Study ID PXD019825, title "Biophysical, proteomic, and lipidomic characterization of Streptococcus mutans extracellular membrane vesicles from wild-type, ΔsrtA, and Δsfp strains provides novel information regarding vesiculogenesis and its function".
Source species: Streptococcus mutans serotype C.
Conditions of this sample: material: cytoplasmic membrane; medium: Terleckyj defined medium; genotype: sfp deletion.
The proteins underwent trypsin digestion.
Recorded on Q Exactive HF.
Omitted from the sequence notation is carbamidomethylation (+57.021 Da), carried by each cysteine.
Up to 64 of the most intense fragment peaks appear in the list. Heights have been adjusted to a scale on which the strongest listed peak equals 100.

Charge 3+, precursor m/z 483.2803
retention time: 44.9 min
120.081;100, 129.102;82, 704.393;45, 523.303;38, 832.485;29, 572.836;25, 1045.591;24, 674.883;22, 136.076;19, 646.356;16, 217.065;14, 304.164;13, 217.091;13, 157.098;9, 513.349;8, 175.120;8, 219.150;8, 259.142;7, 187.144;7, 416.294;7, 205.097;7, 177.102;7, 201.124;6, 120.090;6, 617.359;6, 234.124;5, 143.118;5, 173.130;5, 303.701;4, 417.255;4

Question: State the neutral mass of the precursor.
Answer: 1446.819 Da, from (m/z − 1.00728) × 3.

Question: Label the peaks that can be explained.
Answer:
* 175.12 = y1
* 617.36 = y5
* 704.39 = y6
* 832.49 = y7
* 1045.59 = y10
* 523.30 = y10^2
* 572.84 = y11^2
* 674.88 = y13^2
* 157.10 = b2
* 304.16 = b3
* 259.14 = y2-17
* 129.10 = a2
* 177.10 = internal-GF-28
* 205.10 = internal-GF
* 120.08 = imm. F

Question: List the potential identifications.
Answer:
#1 VGFVGGVKSEVITR (99%)